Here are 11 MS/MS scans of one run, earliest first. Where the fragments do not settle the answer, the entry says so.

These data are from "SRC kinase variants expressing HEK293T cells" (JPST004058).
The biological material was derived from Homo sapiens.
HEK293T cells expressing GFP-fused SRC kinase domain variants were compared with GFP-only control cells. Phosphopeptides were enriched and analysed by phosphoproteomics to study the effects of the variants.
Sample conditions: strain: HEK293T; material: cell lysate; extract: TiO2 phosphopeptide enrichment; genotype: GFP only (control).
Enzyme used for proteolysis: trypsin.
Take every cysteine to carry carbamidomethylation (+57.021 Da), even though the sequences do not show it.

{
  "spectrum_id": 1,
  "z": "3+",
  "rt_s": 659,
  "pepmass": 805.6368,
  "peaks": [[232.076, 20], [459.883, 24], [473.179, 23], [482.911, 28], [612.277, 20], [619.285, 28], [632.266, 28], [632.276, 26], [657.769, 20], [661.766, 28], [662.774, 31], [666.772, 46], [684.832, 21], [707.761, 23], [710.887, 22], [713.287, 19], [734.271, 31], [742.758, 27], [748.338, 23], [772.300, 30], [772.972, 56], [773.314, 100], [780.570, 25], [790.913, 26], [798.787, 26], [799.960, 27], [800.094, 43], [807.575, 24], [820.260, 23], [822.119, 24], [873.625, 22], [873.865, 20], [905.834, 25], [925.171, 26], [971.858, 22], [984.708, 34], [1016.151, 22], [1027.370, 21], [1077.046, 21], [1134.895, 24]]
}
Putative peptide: VDEEATEKKSDGACDS[+79.9663]PS[+79.9663]SDK
Estimated probability: 20%
Lower-ranked matches: VDEEATEKKSDGACDS[+79.9663]PSS[+79.9663]DK [15%]; VDEEATEKKS[+79.9663]DGACDS[+79.9663]PSSDK [10%]; something unlisted [55%]
Peaks accounted for (best match): 772.972 [precursor-H3PO4^3], 734.271 [y19^3], 772.300 [y14-H3PO4^2], 799.960 [precursor-NH3^3], 1134.895 [b20^2], 473.179 [b4], 971.858 [y17^2], 1027.370 [y18-H2O^2]

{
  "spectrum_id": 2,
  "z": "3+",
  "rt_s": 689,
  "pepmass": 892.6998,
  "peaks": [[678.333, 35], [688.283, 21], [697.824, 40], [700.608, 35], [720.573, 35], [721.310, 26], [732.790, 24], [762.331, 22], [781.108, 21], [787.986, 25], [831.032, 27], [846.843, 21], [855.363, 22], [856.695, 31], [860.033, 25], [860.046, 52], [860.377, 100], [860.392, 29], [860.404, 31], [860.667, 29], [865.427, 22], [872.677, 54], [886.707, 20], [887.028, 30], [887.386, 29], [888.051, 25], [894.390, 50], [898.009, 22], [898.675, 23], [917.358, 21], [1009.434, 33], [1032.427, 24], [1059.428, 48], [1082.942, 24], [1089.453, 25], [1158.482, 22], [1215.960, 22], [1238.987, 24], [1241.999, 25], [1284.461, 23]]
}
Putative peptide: AQDGENEKNS[+79.9663]EKEQDSEVSEDTK
Estimated probability: 90%
Mods: phosphorylation on S10
Monoisotopic mass: 2675.0719 Da
Peaks accounted for: 894.390 [y8], 697.824 [y12^2], 678.333 [y6], 1009.434 [y9], 887.028 [precursor-NH3^3], 721.310 [b13-H3PO4^2], 860.033 [precursor-H3PO4^3], 787.986 [y20^3], 1238.987 [y21^2], 762.331 [y13^2], 855.363 [b8-NH3], 886.707 [precursor-H2O^3]

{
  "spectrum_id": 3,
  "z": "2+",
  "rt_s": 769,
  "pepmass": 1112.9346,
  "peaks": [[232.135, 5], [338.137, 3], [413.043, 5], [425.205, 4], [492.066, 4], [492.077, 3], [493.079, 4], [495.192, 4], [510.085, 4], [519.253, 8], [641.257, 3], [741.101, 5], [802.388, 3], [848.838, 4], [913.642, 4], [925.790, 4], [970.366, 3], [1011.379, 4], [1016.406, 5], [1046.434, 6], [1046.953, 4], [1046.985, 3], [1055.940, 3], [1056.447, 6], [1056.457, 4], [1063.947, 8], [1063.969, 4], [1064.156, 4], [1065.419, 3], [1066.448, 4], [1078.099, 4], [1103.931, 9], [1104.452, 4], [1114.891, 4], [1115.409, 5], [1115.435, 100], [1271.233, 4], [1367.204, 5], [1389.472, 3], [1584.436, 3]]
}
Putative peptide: QPESSPGGGSGGGGGSS[+79.9663]PGEADTGR
Estimated probability: 45%
Lower-ranked matches: QPESSPGGGSGGGGGS[+79.9663]SPGEADTGR [10%]; something unlisted [45%]
Peaks accounted for (best match): 1103.931 [precursor-H2O^2], 519.253 [y5], 1063.947 [precursor-H3PO4^2], 848.838 [y20^2], 338.137 [b3-NH3]

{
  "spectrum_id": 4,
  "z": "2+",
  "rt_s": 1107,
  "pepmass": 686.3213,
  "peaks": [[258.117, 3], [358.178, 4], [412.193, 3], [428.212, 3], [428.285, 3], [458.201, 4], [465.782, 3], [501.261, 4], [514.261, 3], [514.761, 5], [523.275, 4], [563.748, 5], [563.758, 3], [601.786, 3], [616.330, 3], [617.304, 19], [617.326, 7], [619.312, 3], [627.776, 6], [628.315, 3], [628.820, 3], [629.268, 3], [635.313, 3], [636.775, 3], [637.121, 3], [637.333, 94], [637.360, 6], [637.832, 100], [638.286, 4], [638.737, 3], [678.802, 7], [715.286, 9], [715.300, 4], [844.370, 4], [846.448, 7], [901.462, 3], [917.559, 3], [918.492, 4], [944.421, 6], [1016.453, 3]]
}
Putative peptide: VEQATKPS[+79.9663]FER
Estimated probability: 80%
Lower-ranked matches: VEQAT[+79.9663]KPSFER [5%]
Peaks accounted for (best match): 637.832 [precursor-H3PO4^2 13C], 637.333 [precursor-H3PO4^2], 617.304 [y5-H3PO4], 715.286 [y5], 846.448 [y7-H3PO4], 627.776 [y10-H2O^2], 944.421 [y7], 563.748 [y9-NH3^2], 523.275 [y9-H3PO4^2], 428.212 [b4], 636.775 [y10^2]

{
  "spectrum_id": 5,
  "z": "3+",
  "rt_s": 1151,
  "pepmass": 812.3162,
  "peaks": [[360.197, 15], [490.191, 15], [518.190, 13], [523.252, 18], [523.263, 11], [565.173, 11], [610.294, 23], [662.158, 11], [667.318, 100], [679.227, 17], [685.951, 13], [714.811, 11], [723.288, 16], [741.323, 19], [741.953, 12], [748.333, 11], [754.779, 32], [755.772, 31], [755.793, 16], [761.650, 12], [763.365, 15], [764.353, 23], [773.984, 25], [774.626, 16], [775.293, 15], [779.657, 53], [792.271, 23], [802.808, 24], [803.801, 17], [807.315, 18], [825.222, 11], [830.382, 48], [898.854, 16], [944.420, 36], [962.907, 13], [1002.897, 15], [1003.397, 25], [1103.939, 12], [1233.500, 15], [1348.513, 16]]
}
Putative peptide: LGSGSS[+79.9663]AAS[+79.9663]EEEEEEEEPPRR
Estimated probability: 10%
Lower-ranked matches: LGSGS[+79.9663]SAAS[+79.9663]EEEEEEEEPPRR [10%]; LGS[+79.9663]GSSAAS[+79.9663]EEEEEEEEPPRR [10%]; LGSGS[+79.9663]S[+79.9663]AASEEEEEEEEPPRR [10%]; something unlisted [60%]
Peaks accounted for (best match): 779.657 [precursor-H3PO4^3], 714.811 [y11^2]

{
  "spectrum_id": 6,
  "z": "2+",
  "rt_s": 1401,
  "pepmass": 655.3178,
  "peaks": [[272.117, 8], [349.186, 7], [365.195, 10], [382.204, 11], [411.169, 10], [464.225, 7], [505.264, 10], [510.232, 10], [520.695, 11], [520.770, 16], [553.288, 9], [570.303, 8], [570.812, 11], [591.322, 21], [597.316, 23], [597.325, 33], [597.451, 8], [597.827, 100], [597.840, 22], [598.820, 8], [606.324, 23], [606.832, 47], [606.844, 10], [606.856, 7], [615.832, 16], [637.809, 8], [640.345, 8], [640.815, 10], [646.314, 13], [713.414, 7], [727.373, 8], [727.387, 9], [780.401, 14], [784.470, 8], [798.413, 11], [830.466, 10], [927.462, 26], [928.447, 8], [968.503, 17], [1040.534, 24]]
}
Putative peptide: APRPFGSVSS[+79.9663]PK
Estimated probability: 40%
Lower-ranked matches: APRPFGS[+79.9663]VSSPK [25%]; APRPFGSVS[+79.9663]SPK [25%]
Peaks accounted for (best match): 606.324 [precursor-H3PO4^2], 968.503 [b10-H3PO4], 646.314 [precursor-H2O^2], 570.812 [y11-H3PO4^2], 411.169 [y3]

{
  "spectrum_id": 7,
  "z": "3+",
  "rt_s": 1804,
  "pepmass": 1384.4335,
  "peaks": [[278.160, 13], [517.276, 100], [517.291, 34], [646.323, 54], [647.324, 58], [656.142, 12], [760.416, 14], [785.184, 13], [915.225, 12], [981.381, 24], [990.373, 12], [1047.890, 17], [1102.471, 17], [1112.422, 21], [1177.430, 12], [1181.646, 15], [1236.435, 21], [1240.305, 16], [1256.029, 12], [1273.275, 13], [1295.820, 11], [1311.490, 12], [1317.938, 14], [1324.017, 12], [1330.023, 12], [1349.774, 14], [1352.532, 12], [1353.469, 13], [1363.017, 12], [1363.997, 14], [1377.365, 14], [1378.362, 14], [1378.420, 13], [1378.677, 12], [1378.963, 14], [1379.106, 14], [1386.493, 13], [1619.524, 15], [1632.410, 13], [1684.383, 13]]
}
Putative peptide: EDS[+79.9663]DEEEDDDS[+79.9663]EEDEEDDEDEDEDEDEIEPAAMK
Estimated probability: 90%
Mods: phosphorylation on S3 and phosphorylation on S11
Monoisotopic mass: 4150.2734 Da
Peaks accounted for: 517.276 [y5], 646.323 [y6], 981.381 [y17-H2O^2], 1112.422 [y19^2], 1047.890 [y18^2], 1619.524 [y27^2], 1378.420 [precursor-H2O^3], 785.184 [b6], 1684.383 [b13], 990.373 [y17^2], 656.142 [b5]

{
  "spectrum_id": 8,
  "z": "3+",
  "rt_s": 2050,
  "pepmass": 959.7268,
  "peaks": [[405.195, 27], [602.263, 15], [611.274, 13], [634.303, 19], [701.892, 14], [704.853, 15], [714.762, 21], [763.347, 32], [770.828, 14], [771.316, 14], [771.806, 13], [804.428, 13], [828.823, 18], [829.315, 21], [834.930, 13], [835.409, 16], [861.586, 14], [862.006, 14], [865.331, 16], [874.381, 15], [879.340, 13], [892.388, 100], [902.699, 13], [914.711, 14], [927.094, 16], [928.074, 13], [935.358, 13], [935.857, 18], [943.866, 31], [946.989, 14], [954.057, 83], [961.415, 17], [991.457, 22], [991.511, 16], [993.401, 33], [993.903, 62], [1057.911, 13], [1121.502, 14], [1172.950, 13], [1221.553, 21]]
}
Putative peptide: TATDS[+79.9663]DERIDDEIDTEVEETQEEK
Estimated probability: 40%
Lower-ranked matches: T[+79.9663]ATDSDERIDDEIDTEVEETQEEK [35%]; TAT[+79.9663]DSDERIDDEIDTEVEETQEEK [15%]
Peaks accounted for (best match): 892.388 [y7], 954.057 [precursor-NH3^3], 993.903 [b17^2 13C], 993.401 [b17^2], 763.347 [y6], 943.866 [b16^2], 405.195 [y3], 991.457 [y8], 1221.553 [y10], 714.762 [b12^2], 634.303 [y5], 935.857 [b16-NH3^2 13C], 828.823 [b14^2], 961.415 [y16^2], 874.381 [y7-H2O], 602.263 [y10-H2O^2], 771.316 [b13^2], 935.358 [b16-NH3^2], 1057.911 [b18^2], 611.274 [y10^2], 879.340 [b15^2], 1172.950 [b20^2]

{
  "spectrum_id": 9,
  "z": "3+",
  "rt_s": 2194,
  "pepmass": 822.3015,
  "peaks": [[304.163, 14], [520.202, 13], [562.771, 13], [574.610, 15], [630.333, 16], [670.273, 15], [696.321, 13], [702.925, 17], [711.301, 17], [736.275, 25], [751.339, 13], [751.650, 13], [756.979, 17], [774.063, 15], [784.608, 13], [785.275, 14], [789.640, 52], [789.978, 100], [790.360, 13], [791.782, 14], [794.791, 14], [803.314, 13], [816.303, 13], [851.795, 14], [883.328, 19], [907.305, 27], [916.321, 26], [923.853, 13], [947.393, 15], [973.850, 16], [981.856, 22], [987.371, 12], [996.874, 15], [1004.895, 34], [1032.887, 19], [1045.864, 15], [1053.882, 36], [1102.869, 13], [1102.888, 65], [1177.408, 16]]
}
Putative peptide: LFDEEEDS[+79.9663]S[+79.9663]EKLFDDSDER
Estimated probability: 85%
Lower-ranked matches: something unlisted [15%]
Mods: phosphorylation on S8 and phosphorylation on S9
Monoisotopic mass: 2463.8880 Da
Peaks accounted for: 789.978 [precursor-H3PO4^3 13C], 789.640 [precursor-H3PO4^3], 1053.882 [y17-H3PO4^2], 907.305 [y14-H2O^2], 916.321 [y14^2], 736.275 [y6], 883.328 [y7], 304.163 [y2], 851.795 [y13^2], 791.782 [b12^2], 785.275 [y12-H2O^2], 784.608 [y18^3], 816.303 [precursor-H2O^3], 1102.869 [y17^2], 562.771 [y9^2]

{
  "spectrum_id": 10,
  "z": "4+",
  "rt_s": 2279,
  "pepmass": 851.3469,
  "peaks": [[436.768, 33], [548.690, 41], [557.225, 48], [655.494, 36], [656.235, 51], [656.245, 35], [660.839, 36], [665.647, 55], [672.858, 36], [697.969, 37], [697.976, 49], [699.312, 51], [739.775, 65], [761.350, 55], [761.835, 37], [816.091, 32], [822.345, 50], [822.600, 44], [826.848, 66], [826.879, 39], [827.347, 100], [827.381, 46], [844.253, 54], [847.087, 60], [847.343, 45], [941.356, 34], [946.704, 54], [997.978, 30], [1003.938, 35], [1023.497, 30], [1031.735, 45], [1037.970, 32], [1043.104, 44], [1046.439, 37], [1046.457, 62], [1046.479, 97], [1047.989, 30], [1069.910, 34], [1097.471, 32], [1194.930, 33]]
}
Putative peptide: CDDS[+79.9663]PRTPSNTPSAEADWS[+79.9663]PGLELHPDYK
Estimated probability: 30%
Lower-ranked matches: CDDSPRT[+79.9663]PSNTPSAEADWS[+79.9663]PGLELHPDYK [30%]; CDDS[+79.9663]PRTPSNTPSAEADWSPGLELHPDY[+79.9663]K [10%]; CDDSPRT[+79.9663]PSNTPSAEADWSPGLELHPDY[+79.9663]K [5%]; something unlisted [25%]
Peaks accounted for (best match): 826.848 [precursor-H3PO4^4], 739.775 [b13-NH3^2], 1046.457 [y18^2], 847.087 [precursor-NH3^4], 761.350 [y12^2], 656.235 [b11^2], 697.976 [y18^3], 847.343 [precursor-NH3^4 13C], 1031.735 [b27^3], 1043.104 [y27^3], 548.690 [b9^2], 941.356 [b17^2], 1194.930 [b21^2], 1047.989 [y19-H3PO4^2]

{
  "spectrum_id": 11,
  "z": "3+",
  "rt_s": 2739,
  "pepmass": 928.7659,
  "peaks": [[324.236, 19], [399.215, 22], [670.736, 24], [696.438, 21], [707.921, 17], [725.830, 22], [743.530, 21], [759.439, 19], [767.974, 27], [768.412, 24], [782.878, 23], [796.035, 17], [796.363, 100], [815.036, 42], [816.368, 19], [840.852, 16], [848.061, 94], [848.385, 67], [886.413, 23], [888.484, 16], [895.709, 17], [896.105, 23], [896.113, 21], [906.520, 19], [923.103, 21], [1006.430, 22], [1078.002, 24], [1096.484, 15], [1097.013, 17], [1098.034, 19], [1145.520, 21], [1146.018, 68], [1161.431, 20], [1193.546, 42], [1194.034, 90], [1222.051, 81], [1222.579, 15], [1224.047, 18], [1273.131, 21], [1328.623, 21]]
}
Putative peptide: ELVGPPLAETVFT[+79.9663]PKTS[+79.9663]PENVQDR
Estimated probability: 35%
Lower-ranked matches: ELVGPPLAETVFTPKT[+79.9663]S[+79.9663]PENVQDR [15%]; ELVGPPLAETVFT[+79.9663]PKT[+79.9663]SPENVQDR [5%]; something unlisted [45%]
Peaks accounted for (best match): 848.061 [y22^3], 1222.051 [y21^2], 815.036 [y21^3], 1193.546 [y20^2], 923.103 [precursor-NH3^3], 896.113 [precursor-H3PO4^3], 759.439 [b8-H2O], 888.484 [b9-H2O], 1222.579 [y22-H3PO4^2], 1096.484 [y18^2]